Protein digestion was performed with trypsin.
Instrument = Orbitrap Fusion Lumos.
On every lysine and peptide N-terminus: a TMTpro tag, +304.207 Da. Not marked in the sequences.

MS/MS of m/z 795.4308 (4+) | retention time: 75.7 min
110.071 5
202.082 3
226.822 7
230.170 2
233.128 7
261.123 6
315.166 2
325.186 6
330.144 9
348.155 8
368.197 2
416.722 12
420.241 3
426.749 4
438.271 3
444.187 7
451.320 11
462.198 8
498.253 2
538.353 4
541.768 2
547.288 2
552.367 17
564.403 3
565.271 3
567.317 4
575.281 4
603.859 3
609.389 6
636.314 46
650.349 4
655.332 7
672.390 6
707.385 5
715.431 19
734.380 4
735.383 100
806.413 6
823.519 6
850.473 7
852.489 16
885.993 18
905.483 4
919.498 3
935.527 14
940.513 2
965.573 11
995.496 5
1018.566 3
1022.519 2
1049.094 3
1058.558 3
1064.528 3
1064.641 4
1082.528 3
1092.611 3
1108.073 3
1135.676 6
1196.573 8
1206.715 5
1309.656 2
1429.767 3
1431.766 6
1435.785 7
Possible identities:
1. DTDVPYSNIVALNEHAAVLHYTK 0.99
Modifications: only the fixed ones
Elemental formula: C131[13C]14H226N32[15N]4O43
Calculated mass: 3177.6956 Da
Share of listed intensity explained: 75%
Observed mass: 3177.694 Da
Peak assignments:
b4	735.383
b3	636.314
y3	715.431
y13²⁺	885.993
y2	552.367
y4	852.489
y14²⁺	935.527
y5	965.573
y1	451.320
internal PYS-H2O	330.144
internal PYSN	462.198
b8	1196.573
internal PYS	348.155
internal PY-CO	233.128
y12²⁺	850.473
internal PY	261.123
y7	1135.676
y9²⁺	672.390
b6	995.496
y8	1206.715
imm(H)	110.071
a4	707.385
y6	1064.641
internal PYSNI	575.281
y4²⁺	426.749
y12³⁺	567.317
b1	420.241
b7-H2O	1064.528
y17²⁺	1092.611
y16²⁺	1049.094
y8²⁺	603.859
b7	1082.528
internal SN	202.082
b9	1309.656
b16²⁺	1022.519
internal SNI	315.166